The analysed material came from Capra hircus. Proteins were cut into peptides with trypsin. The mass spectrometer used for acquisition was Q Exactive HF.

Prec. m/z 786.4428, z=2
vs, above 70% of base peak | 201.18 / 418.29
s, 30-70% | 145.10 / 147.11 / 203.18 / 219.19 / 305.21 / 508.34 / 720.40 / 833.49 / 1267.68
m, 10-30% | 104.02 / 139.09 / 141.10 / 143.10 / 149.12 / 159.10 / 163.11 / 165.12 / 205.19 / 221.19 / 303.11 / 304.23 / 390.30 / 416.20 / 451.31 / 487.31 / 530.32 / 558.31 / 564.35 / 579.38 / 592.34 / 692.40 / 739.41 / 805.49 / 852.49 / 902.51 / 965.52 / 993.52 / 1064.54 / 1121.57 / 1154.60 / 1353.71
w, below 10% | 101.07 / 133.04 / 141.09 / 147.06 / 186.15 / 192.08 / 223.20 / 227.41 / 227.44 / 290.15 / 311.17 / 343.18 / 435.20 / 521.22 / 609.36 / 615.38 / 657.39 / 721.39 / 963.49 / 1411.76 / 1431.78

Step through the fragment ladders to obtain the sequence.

Precursor neutral mass is 1570.871 Da (m/z 786.4428, charge state 2+).

y ladder, starting at 19.018 for water plus a proton, read from the C-terminus:
y1 451.31: +432.29 = K(+304.21)
y2 508.34: +57.03 = G
y3 579.38: +71.04 = A
y4 739.41: +160.03 = C(+57.02)
y5 852.49: +113.08 = L/I
y ion 1154.60: +302.11 = a gap of unknown composition
Subtracting the last y ion from MH+: 417.28 = L/I with the terminal +304.21

The b-ion series, read from the N-terminus, with a start of 1.007 (one proton):
b1 418.29: +417.28 = L/I with the terminal +304.21
b ion 592.34: +174.05 = perhaps S + S
b ion 720.40: +128.06 = Q
b ion 833.49: +113.09 = L/I
b ion 993.52: +160.03 = C(+57.02)
b ion 1064.54: +71.02 = A
b ion 1121.57: +57.03 = G
Subtract the last b ion from the whole peptide (MH+, less water): 432.30 = K(+304.21)

Together the steps give [+304.2054]-L<gap 174.05>QLC[+57.0215]AGK[+304.2054], with each open stretch written as its mass. I and L are not distinguished.

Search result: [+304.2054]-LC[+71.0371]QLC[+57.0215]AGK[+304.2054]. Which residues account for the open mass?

- C[+71.0371]: calculated 174.046, observed 174.05
Its calculated mass is 1570.878 Da, and the precursor gives 1570.871.

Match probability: 90%
Fragment ions: 418.29 [b1], 720.40 [b3], 508.34 [y2], 305.21 [whole tag], 833.49 [b4], 739.41 [y4], 592.34 [b2], 451.31 [y1], 579.38 [y3], 852.49 [y5], 390.30 [a1], 993.52 [b5], 1154.60 [y7], 564.35 [a2], 965.52 [a5], 805.49 [a4], 692.40 [a3], 1121.57 [b7], 1064.54 [b6], 133.04 [imm C(cam)], 721.39 [y4-H2O], 101.07 [imm Q]